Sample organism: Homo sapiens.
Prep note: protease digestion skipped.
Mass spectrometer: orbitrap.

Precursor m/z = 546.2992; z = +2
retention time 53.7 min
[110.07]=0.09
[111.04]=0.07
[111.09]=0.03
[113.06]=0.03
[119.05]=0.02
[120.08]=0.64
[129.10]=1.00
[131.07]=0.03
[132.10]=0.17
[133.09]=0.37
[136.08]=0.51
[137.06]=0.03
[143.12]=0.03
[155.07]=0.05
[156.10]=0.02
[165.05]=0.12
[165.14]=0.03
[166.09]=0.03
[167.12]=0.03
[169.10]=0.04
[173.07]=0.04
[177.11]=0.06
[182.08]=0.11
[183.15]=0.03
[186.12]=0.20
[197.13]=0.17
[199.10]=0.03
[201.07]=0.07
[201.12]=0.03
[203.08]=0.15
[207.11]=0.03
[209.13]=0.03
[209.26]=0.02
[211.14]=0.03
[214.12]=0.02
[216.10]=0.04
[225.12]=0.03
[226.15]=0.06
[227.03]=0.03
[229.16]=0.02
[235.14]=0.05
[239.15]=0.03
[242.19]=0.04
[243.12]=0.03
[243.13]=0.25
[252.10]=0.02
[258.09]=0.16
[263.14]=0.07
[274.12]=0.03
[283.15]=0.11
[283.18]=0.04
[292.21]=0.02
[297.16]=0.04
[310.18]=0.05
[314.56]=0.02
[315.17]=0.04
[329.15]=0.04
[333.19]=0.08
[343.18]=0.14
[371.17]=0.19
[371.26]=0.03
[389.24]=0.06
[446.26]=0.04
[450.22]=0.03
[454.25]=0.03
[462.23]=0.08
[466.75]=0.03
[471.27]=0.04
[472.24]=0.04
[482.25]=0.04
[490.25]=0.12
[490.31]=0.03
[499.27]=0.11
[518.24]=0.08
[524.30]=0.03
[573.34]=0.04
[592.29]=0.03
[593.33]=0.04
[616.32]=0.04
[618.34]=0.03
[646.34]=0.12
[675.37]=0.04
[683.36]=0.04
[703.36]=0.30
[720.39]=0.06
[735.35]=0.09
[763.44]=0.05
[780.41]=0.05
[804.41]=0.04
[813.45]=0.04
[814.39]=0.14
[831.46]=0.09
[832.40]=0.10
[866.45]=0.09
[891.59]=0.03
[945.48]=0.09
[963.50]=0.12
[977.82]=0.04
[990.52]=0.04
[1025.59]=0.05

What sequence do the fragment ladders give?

Precursor m/z 546.2992, charge 2+, neutral mass 1090.584 Da.

y series, reading in from the C-terminus, initial value water plus a proton (19.018):
y1 132.10: +113.08 = L/I
y3 389.24: +257.14 = possibly E + K, or R + T
y4 446.26: +57.02 = G
y5 593.33: +147.07 = F
y7 763.44: +170.11 = possibly A + V, or G + L/I
y8 866.45: +103.01 = C
y9 963.50: +97.05 = P
Difference between MH+ and the last y ion: 128.09 = K

Starting from a proton (1.007), the b series reads from the N-terminus:
b2 226.15: +225.14 = possibly K + P
b ion 499.27: +273.12 = possibly S + W
b ion 646.34: +147.07 = F
b ion 703.36: +57.02 = G
b ion 831.46: +128.10 = K
From the last b ion up to MH+ less water: 242.12 = possibly E + L/I, or K + N, or N + Q

Across the two ladders, b 831.46 to the complement of y 132.10: 129.04 = E

Combined: KPC[170.11 Da]FGKEL. These steps give only the mass of each gap. Leu and Ile weigh the same, so both are written L.

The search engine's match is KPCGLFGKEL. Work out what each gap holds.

170.11 Da is GL, whose residues add up to 170.106.
Peptide mass: 1090.585 Da (calculated).

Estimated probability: 0.99
Fragment ions: 120.08 is imm F, 703.36 is b7+, 243.13 is y2-H2O+, 371.17 is int(PCGL), 132.10 is y1+, 258.09 is int(PCG), 343.18 is b7-H2O++, 646.34 is b6+, 963.50 is y9+, 499.27 is b5+, 945.48 is y9-H2O+, 866.45 is y8+, 831.46 is b8+, 518.24 is int(PCGLF), 333.19 is int(FGK), 462.23 is int(FGKE), 226.15 is b2+, 389.24 is y3+, 763.44 is y7+, 813.45 is b8-H2O+, 471.27 is a5+, 472.24 is b9-NH3++, 297.16 is int(GKE-H2O), 593.33 is y5+, 315.17 is int(GKE), 446.26 is y4+, 675.37 is a7+, 482.25 is y9++, 618.34 is a6+, 209.13 is b2-NH3+, 274.12 is int(CGL)